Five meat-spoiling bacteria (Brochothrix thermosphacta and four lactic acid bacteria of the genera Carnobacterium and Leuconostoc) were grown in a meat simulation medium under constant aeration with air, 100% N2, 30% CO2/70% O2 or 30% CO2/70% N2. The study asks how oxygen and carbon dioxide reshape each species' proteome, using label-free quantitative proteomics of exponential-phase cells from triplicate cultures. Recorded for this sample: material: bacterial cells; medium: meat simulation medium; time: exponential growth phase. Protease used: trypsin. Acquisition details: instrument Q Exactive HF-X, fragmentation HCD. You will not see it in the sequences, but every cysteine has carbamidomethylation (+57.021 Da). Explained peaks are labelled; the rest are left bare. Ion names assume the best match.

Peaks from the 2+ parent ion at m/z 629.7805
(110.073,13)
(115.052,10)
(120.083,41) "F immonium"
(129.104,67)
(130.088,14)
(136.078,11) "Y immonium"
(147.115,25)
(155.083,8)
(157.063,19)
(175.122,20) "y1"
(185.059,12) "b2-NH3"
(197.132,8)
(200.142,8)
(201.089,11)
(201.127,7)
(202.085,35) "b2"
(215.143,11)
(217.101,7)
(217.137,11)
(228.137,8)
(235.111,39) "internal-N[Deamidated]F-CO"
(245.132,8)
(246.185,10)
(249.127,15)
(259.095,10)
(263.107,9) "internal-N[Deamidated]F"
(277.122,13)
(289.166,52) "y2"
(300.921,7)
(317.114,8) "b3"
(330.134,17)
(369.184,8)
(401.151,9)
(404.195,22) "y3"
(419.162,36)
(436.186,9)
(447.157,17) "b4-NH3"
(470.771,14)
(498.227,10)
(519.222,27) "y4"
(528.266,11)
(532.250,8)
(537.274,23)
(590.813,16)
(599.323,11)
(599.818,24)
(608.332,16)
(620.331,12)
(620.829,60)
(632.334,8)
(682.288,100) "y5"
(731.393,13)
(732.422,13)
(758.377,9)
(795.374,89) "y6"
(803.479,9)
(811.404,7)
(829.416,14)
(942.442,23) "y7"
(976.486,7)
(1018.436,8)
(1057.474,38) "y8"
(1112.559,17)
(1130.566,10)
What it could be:
1) SNN[Deamidated]FIYDDNR: near certain, 99%
Calculated monoisotopic mass: 1257.5262 Da; Error: +16.1 ppm; Cleavages seen: 8 of 9; Precursor neutral mass: 1257.546 Da